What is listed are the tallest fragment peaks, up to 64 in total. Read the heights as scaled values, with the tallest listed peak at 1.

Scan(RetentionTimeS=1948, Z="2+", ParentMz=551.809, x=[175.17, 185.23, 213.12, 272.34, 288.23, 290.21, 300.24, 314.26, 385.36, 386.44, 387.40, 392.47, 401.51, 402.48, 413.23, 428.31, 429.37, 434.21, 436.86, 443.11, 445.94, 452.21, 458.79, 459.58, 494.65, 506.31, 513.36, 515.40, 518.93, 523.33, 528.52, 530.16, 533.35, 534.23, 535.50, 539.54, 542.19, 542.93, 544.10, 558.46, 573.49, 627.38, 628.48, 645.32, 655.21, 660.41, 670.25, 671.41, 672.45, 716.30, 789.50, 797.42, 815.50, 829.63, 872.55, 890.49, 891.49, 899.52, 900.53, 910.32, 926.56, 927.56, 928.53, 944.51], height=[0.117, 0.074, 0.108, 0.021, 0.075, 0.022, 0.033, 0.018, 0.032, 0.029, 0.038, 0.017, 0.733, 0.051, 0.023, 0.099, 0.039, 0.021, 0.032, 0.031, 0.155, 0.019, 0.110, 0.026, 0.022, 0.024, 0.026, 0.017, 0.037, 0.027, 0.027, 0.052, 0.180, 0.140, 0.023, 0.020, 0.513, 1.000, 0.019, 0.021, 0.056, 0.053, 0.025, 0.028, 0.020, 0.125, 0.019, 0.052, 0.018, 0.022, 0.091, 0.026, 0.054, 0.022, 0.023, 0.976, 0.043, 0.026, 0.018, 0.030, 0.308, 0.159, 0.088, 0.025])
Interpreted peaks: 175.17 = y1; 288.23 = y2; 387.40 = y3; 573.49 = y5; 660.41 = y6; 789.50 = y7; 890.49 = y8; 445.94 = y8²⁺; 213.12 = b2; 314.26 = b3; 645.32 = b6; 716.30 = b7; 815.50 = b8; 872.55 = y8-H2O; 627.38 = b6-H2O; 797.42 = b8-H2O; 185.23 = a2; 542.93 = p-H2O²⁺; 628.48 = b6-H2O isotope; 891.49 = y8 isotope
Putative peptide: VITESDAVIR
Match confidence: 99%
Modified residues: none
Share of listed intensity explained: 49%
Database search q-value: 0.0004
Order not fixed by the main ion series: V1-I2

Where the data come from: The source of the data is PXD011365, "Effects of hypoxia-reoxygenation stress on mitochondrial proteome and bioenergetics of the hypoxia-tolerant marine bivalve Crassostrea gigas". In terms of species, the sample is from Magallana gigas. Sample conditions: material: gill mitochondria. Peptides were produced with trypsin as the protease. Ion dissociation was performed by CID. Fragments were measured at unit resolution, so match them within 0.5 m/z.